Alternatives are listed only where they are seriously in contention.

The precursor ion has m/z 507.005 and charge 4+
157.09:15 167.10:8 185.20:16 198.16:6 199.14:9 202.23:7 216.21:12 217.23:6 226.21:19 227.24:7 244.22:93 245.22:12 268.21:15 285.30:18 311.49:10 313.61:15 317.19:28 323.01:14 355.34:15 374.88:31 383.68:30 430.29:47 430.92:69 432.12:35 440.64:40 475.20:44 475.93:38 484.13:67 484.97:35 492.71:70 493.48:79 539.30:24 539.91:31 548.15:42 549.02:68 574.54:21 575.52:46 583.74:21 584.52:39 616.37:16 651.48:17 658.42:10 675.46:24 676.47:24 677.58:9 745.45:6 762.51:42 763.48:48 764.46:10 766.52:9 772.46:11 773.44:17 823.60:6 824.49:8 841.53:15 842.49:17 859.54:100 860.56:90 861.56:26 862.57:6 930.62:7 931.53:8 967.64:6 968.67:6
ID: RKPPTAN[+0.9840]NSQAPSTNSEPK
Reliability: 0.75
Other candidates: RKPPTANN[+0.9840]SQAPSTNSEPK (prob. 0.20)
Positional isomers that this scan does not fully resolve.
Neutral mass: 2023.991 Da
Ion assignments for the leading candidate: 244.22 (y2); 574.54 (y5); 675.46 (y6); 762.51 (y7); 859.54 (y8); 430.29 (y8++); 930.62 (y9); 285.30 (b2); 651.48 (b6); 766.52 (b7); 967.64 (b9); 548.15 (b10++); 583.74 (b11++); 226.21 (y2-H2O); 355.34 (y3-H2O); 658.42 (y6-NH3); 745.45 (y7-NH3); 841.53 (y8-H2O); 842.49 (y8-NH3); 268.21 (b2-NH3)

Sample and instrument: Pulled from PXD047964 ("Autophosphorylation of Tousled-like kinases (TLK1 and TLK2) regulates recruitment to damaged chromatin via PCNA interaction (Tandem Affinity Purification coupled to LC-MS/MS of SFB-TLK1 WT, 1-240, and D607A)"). Origin (species): Homo sapiens. The peptides result from digestion with trypsin. Acquisition instrument: Orbitrap Fusion Lumos. Expect fragment mass errors of up to 0.5 m/z.